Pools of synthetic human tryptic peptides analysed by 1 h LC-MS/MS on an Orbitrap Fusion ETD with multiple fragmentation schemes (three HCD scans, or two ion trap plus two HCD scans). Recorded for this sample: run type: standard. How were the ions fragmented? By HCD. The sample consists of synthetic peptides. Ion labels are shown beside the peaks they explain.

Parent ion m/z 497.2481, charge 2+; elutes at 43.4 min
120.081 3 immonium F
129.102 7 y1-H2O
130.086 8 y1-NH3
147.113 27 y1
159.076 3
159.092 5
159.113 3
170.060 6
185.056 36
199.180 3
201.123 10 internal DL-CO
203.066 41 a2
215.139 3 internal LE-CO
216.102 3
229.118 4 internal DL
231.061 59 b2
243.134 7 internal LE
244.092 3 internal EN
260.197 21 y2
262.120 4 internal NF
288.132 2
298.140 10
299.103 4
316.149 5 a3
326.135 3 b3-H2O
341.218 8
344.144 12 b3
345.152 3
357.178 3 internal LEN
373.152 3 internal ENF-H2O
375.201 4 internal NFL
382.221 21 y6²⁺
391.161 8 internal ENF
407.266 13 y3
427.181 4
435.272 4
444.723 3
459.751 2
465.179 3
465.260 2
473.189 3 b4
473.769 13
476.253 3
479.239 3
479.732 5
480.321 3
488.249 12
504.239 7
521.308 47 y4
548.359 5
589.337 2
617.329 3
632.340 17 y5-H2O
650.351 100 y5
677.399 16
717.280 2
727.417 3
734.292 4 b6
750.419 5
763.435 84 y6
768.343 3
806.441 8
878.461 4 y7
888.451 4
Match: DDLENFLK [firm]
Modifications: none; Precursor error: +0.2 ppm; Bond coverage: 7 of 7; Neutral mass: 992.482 Da; Residues whose order the peaks leave open: none